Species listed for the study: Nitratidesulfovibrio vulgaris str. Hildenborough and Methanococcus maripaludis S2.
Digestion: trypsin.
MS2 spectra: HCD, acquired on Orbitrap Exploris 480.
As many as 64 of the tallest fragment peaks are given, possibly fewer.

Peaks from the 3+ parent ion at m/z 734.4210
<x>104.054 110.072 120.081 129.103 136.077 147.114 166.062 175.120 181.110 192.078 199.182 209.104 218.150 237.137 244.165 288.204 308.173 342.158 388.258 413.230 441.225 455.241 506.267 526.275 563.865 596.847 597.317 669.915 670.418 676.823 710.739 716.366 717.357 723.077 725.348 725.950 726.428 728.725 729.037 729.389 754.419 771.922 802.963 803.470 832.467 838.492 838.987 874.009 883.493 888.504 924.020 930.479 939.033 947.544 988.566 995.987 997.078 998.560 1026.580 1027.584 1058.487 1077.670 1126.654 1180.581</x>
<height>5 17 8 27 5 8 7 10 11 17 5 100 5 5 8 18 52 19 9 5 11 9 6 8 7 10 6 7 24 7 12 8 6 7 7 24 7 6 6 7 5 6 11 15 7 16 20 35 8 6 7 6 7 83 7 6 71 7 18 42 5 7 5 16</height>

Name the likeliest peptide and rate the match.
AHVFAAGSNRLPLIQTHGLAK [0.99]

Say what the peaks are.
110.072 (imm H), 120.081 (imm F), 129.103 (y_1-H2O+), 147.114 (y_1+), 181.110 (a_2+), 209.104 (b_2+), 218.150 (y_2+), 237.137 (internal-HV), 308.173 (b_3+), 388.258 (y_4+), 455.241 (b_4+), 506.267 (b_10++), 526.275 (b_5+), 597.317 (b_6+), 710.739 (y_20+++), 754.419 (y_7+), 802.963 (y_15++), 803.470 (y_15++ iso1), 838.492 (y_16++), 838.987 (y_16++ iso1), 874.009 (y_17++), 939.033 (y_18-NH3++), 947.544 (y_18++), 988.566 (y_19-NH3++), 997.078 (y_19++)